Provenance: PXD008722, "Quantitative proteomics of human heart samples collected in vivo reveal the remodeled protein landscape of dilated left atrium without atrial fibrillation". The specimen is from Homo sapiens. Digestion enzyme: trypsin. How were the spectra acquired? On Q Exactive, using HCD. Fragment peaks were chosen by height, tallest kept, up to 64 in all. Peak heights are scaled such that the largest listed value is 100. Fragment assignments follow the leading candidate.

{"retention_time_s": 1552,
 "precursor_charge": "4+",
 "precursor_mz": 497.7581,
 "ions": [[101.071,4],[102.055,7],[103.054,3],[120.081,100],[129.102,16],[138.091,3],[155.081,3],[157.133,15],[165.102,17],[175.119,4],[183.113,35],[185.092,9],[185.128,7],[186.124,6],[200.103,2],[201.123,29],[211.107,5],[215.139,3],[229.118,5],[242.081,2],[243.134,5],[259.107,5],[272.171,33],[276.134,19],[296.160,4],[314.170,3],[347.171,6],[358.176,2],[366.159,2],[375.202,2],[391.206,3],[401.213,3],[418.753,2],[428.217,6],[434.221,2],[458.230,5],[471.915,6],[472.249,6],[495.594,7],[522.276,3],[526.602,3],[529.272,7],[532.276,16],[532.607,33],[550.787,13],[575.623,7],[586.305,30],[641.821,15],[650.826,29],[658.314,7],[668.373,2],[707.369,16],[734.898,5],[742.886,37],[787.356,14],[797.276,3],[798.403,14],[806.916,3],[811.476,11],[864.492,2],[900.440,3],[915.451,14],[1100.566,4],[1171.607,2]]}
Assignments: 175.12: y1 +R; 272.17: y2 +P; 401.21: y3 +E; 529.27: y4 +Q; 658.31: y5 +E; 787.36: y6 +E; 915.45: y7 +K; 458.23: y7(2+); 522.28: y8(2+) +K; 1100.57: y9 +G; 550.79: y9(2+); 1171.61: y10 +A; 586.31: y10(2+); 391.21: y10(3+); 650.83: y11(2+) +E; 434.22: y11(3+); 707.37: y12(2+) +L; 471.92: y12(3+); 742.89: y13(2+) +A; 495.59: y13(3+); 806.92: y14(2+) +Q; 229.12: b2 +EV; 641.82: y11-H2O(2+); 798.40: y14-NH3(2+); 211.11: b2-H2O; 358.18: b3-H2O; 102.06: a1; 201.12: a2; 157.13: internal AL-CO; 185.13: internal AL; 186.12: internal GK; 200.10: internal QA; 215.14: internal LE-CO; 243.13: internal LE; 276.13: internal FQ; 296.16: internal ALE-H2O; 314.17: internal ALE; 347.17: internal FQA; 375.20: internal VFQ; 101.07: Imm-Q; 120.08: Imm-F; 472.25: y12(3+)+i
Peptide matches:
1. EVFQALEAGKKEEQEPR [99%]
Modified residues: none
Elemental formula: C86H138N24O30
Calculated mass: 1987.0011 Da
Precursor error: +1.1 ppm
Share of listed intensity explained: 73%
Bonds covered: 15 of 16
Protein match: Xin actin-binding repeat-containing protein 1 (XIRP1, Q702N8)
Position in protein: 698-714
Organism: Homo sapiens
Measured neutral mass: 1987.003 Da